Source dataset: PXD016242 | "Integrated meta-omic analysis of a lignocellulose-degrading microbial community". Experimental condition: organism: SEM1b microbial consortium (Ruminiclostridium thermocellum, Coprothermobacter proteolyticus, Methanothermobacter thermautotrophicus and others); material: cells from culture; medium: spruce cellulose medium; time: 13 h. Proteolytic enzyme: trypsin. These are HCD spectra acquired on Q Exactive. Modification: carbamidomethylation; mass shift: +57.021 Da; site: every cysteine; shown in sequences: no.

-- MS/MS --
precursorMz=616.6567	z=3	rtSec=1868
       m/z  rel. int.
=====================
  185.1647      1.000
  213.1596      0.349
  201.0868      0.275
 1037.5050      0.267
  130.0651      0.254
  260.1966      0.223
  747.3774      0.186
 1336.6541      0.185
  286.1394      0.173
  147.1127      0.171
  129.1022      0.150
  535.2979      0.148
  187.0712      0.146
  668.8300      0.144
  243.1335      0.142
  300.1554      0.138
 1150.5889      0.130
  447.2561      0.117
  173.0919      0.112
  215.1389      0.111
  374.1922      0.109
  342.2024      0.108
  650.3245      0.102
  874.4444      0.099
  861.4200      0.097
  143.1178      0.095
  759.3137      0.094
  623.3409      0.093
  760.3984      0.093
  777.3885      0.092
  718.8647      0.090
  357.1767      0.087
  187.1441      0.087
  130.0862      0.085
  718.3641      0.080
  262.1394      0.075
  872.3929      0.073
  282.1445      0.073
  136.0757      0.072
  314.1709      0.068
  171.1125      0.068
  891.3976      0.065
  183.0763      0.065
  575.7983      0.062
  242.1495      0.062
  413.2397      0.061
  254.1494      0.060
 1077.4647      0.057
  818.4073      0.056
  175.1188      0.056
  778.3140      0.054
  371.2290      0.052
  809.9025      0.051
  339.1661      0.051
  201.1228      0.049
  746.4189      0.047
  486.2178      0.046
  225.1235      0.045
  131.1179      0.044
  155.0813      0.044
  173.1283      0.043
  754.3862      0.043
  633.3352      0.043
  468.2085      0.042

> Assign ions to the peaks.
147.1127 [y1] | 260.1966 [y2] | 623.3409 [y5] | 760.3984 [y6] | 874.4444 [y7] | 1037.5050 [y8] | 1150.5889 [y9] | 575.7983 [y9(2+)] | 1336.6541 [y11] | 668.8300 [y11(2+)] | 718.3641 [y12(2+)] | 818.4073 [y14(2+)] | 213.1596 [b2] | 342.2024 [b3] | 413.2397 [b4] | 129.1022 [y1-H2O] | 130.0862 [y1-NH3] | 371.2290 [y3-H2O] | 185.1647 [a2] | 143.1178 [internal AV-CO] | 171.1125 [internal AV] | 173.0919 [internal EA-CO] | 183.0763 [internal EA-H2O] | 187.0712 [internal GE] | 201.0868 [internal EA] | 215.1389 [internal IE-CO] | 225.1235 [internal IE-H2O] | 243.1335 [internal IE] | 282.1445 [internal EAV-H2O] | 286.1394 [internal VGE] | 300.1554 [internal EAV] | 314.1709 [internal IEA] | 357.1767 [internal EAVG] | 136.0757 [immonium Y] | 718.8647 [y12(2+)+i]

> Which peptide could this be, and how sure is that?
VIEAVGEIYNHSFELK (confident)

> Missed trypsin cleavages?
It has none.